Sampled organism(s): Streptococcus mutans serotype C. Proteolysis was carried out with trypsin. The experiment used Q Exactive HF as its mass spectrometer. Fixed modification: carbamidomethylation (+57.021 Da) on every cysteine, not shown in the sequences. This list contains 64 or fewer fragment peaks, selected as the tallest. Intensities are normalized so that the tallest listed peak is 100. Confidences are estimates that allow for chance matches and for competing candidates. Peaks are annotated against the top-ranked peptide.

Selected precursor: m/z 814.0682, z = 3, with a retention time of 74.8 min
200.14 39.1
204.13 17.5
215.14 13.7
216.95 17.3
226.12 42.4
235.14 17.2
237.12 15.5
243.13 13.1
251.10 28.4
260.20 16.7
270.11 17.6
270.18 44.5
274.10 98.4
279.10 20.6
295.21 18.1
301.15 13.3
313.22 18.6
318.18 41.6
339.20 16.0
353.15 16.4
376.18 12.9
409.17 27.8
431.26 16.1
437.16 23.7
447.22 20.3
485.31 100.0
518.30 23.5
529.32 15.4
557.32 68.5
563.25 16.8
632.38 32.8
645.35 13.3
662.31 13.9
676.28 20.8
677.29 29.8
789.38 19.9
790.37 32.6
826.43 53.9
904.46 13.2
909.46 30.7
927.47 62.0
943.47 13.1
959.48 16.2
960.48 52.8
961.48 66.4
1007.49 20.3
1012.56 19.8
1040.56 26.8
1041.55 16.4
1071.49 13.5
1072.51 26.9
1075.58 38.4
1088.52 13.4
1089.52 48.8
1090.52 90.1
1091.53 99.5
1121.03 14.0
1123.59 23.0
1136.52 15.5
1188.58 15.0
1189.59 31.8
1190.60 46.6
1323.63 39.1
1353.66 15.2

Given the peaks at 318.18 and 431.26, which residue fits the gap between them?
The spacing comes out at 113.08. That corresponds to leucine or isoleucine (L/I), residue mass 113.08.

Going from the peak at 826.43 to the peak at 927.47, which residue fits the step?
The residue mass of threonine (T) is 101.05, which matches the gap of 101.04.

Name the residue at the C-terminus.
Lysine (K)

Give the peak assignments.
y2+ 204.13
y3+ 318.18
y4+ 431.26
y5+ 518.30
y8++ 447.22
y9+ 1007.49
y10+ 1136.52
b5+ 557.32
b8+ 826.43
b9+ 927.47
b10+ 1040.56
y3-NH3+ 301.15
b9-H2O+ 909.46
b11-H2O+ 1123.59
a10+ 1012.56
int PGD 270.11
int VIG 270.18
int GDT 274.10

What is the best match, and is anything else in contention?
  RVIGMPGDTITYENDM[Oxidation]LSINGK (prob. 0.99)

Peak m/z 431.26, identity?
The peak at m/z 431.26 is assigned to y4+, which represents the last 4 residues (INGK), charge 1+.

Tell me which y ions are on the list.
y2, y3, y4, y5, y8, y9 and y10.

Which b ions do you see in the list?
b5, b8, b9 and b10.

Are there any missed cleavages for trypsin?
1, C-terminal to R1.